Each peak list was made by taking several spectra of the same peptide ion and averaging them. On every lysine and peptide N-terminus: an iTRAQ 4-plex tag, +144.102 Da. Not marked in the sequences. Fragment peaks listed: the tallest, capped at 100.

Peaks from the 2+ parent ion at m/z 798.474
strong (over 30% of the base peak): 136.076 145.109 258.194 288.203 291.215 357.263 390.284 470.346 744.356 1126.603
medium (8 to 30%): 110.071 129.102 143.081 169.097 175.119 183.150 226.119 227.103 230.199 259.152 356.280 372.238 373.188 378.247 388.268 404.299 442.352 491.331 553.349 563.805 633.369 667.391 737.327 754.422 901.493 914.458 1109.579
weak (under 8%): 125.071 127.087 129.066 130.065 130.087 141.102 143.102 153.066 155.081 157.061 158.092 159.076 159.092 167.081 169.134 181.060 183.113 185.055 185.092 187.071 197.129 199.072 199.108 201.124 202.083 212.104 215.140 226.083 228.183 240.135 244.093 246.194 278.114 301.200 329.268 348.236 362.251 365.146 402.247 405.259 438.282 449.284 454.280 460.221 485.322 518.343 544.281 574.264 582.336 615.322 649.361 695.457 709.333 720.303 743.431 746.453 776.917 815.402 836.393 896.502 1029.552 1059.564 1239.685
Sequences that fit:
#1 IVLPQFSNYVK: 99%
Monoisotopic mass: 1594.9326 Da
Cleavages seen: 10 of 10
Identified fragments: imm(Y) = 136.076, cleaved tag = 145.109, internal SN = 202.083, internal PQ = 226.119, a1 = 230.199, b1 = 258.194, internal NY = 278.114, y1 = 291.215, a2 = 329.268, b2 = 357.263, internal SNY = 365.146, internal PQF = 373.188, y2 = 390.284, a3 = 442.352, internal PQFS = 460.221, b3 = 470.346, y3 = 553.349, y8(2+) = 563.805, internal PQFSN = 574.264, y4 = 667.391, b5 = 695.457, internal PQFSNY = 737.327, y5 = 754.422, y6 = 901.493, y7 = 1029.552, y8-NH3 = 1109.579, y8 = 1126.603, y9 = 1239.685

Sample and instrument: Material from Plasmodium falciparum was analysed. Spectra were acquired by HCD fragmentation.